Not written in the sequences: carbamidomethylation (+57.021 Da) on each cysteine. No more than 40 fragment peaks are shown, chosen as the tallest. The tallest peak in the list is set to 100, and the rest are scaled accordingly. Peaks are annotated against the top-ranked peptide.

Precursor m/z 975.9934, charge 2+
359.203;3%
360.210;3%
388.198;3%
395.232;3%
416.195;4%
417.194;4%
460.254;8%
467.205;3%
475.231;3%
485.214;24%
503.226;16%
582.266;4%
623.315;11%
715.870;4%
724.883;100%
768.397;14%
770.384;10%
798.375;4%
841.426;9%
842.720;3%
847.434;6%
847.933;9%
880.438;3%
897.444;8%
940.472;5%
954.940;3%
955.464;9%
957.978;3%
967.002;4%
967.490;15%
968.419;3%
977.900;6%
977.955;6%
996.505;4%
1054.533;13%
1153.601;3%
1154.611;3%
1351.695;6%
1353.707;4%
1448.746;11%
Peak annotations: 359.20 y3 | 388.20 a4 | 395.23 internal PPTV | 416.20 b4 | 460.25 y4 | 475.23 a5 | 485.21 b5-H2O | 503.23 b5 | 582.27 b6-H2O | 623.32 y5 | 715.87 y13-H2O^2 | 724.88 y13^2 | 768.40 y14^2 | 770.38 y6 | 798.38 b8 | 841.43 y7 | 847.43 y16^2 | 847.93 y16^2 M+1 | 897.44 b9 | 940.47 y17^2 | 955.46 y8 | 967.49 parent-NH3^2 | 996.51 b10 | 1054.53 y9 | 1153.60 y10 | 1154.61 y10 M+1 | 1351.70 y12 | 1448.75 y13
Interpretation: AWGTSPPTVVNAFYTPSR, 0.99
Mods: none
Elemental formula: C90H131N23O26
Theoretical neutral mass: 1949.9636 Da
Error: +4.4 ppm
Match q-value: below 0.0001
Stretches of unproven order: G3-T4, P7-T8, P16-R18

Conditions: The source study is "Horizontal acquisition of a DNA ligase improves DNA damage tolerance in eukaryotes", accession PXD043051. Sample: Adineta vaga. Sample conditions: material: whole animal soluble protein extract. Digestion: trypsin. Mass spectrometer used: timsTOF Pro.